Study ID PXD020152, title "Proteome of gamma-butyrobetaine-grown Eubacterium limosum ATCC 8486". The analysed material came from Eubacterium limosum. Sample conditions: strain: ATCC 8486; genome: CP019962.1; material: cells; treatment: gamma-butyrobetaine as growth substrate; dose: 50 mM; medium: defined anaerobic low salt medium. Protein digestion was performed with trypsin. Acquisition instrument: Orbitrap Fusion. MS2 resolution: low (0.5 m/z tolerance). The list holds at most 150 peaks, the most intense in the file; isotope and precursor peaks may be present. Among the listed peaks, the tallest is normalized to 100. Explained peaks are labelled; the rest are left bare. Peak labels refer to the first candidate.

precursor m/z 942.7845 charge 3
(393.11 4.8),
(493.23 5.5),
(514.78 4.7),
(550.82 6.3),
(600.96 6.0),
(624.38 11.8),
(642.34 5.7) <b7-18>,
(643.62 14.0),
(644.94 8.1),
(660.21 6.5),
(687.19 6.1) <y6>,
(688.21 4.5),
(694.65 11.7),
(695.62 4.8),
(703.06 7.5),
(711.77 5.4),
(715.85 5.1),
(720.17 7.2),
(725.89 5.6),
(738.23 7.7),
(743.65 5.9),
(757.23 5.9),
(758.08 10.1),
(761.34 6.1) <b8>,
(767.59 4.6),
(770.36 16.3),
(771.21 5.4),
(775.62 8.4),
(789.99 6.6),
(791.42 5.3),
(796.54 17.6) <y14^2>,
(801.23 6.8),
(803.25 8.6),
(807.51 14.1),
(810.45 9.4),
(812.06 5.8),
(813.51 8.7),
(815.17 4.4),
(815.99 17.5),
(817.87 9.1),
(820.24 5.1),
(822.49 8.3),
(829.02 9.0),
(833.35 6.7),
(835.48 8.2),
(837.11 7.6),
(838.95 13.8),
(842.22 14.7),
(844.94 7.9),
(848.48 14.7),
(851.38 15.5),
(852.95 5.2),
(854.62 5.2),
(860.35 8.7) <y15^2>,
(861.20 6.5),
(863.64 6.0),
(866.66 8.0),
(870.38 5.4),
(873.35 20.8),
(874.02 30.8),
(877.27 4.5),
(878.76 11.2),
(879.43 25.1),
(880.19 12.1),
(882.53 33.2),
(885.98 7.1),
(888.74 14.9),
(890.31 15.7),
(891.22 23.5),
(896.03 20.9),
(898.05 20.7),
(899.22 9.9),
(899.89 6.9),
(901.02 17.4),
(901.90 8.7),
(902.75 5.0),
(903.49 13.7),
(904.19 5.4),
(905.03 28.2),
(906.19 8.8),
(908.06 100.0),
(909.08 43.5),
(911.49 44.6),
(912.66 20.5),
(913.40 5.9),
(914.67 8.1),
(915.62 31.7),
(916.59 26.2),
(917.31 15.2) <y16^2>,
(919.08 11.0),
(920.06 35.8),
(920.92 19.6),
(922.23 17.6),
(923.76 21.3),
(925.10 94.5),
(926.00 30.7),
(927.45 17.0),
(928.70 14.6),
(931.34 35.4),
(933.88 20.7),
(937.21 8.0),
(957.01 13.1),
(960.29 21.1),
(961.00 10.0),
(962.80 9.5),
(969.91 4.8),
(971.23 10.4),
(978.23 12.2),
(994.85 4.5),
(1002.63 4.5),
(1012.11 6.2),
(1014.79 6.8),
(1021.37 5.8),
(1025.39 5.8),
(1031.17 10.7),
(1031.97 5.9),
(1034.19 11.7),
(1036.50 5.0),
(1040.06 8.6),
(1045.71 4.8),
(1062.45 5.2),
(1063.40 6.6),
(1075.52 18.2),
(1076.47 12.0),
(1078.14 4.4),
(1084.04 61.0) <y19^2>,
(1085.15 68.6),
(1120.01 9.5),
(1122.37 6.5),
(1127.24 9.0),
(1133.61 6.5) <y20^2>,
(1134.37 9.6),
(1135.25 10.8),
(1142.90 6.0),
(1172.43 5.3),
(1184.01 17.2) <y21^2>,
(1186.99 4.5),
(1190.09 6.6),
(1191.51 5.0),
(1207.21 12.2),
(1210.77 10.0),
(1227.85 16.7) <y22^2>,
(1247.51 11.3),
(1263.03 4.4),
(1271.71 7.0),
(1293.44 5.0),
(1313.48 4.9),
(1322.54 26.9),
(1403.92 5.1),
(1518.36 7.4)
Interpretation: AITSSTVTMTNQTM[+15.9949]GSVHYISPEQAR [likely]; else AITSSTVTM[+15.9949]TNQTMGSVHYISPEQAR [unlikely]
These differ only in where the modification sits.